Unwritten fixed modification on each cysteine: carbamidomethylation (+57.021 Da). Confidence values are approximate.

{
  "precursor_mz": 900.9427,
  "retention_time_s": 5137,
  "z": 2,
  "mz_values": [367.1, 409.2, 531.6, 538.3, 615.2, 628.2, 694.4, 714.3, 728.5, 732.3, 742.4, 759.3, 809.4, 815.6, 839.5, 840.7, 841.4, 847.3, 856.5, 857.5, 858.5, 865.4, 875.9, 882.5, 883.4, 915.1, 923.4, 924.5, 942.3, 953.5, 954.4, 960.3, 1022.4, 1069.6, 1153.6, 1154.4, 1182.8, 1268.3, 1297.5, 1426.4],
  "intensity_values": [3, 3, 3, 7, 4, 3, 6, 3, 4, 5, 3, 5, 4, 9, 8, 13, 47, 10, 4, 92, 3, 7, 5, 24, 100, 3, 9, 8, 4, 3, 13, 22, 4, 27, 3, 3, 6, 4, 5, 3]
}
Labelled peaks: 367.1 y3, 615.2 y5, 714.3 b7-H2O, 732.3 b7, 742.4 y13^2, 815.6 y14^2, 841.4 y7, 847.3 b8, 942.3 b9-H2O, 954.4 y8, 960.3 b9, 1069.6 y9, 1297.5 y11, 1426.4 y12
Plausible peptides:
1. VAFGEDIDLPETFDAR(+6.02)	near certain
Calculated mass: 1799.8673 Da

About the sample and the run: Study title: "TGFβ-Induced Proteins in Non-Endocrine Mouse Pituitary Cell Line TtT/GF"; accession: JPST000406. Organism(s): Mus musculus. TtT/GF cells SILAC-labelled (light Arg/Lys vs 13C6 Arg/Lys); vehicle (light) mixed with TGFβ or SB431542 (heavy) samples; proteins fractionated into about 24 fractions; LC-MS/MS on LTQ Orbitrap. Peptides were produced with trypsin as the protease. The mass spectrometer used for acquisition was LTQ Orbitrap. MS2 resolution: low (0.5 m/z tolerance).